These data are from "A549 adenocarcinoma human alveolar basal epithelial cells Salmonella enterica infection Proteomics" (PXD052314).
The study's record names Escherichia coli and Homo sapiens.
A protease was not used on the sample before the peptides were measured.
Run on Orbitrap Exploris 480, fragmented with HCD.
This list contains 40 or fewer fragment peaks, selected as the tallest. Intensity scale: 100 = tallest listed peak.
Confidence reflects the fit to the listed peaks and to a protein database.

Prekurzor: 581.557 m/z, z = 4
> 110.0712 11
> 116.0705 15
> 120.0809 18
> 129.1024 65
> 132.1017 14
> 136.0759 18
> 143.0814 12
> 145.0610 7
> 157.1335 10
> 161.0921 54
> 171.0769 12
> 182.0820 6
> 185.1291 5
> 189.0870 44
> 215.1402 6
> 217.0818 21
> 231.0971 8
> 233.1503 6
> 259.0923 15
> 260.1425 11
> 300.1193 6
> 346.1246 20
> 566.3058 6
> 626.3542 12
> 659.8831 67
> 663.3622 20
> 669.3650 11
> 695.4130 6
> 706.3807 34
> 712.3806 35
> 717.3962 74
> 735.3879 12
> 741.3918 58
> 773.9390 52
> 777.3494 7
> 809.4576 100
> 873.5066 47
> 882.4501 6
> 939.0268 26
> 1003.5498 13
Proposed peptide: TSEEMKAIDGLNRNVRYLTL
Chance of being right: 99%
Modified residues: none | Formula: C99H167N29O33S | Monoisotopic mass: 2322.2002 Da | Backbone bonds with an ion: 11 of 19 | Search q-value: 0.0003 | Order not shown by the fragments: G10-L18
Peak labels: y1 = 132.1017; y2 = 233.1503; y11^2 = 659.8831; y12^2 = 717.3962; y13^2 = 773.9390; y14^2 = 809.4576; y15^2 = 873.5066; y16^2 = 939.0268; y16^3 = 626.3542; y17^2 = 1003.5498; y17^3 = 669.3650; y18^3 = 712.3806; y19^3 = 741.3918; b2 = 189.0870; b7 = 777.3494; y2-H2O = 215.1402; b2-H2O = 171.0769; b3-H2O = 300.1193; a2 = 161.0921; AI-CO internal = 157.1335; AI internal = 185.1291; SE internal = 217.0818; EE-CO internal = 231.0971; EE internal = 259.0923; MK internal = 260.1425; SEE internal = 346.1246; Imm-Y = 136.0759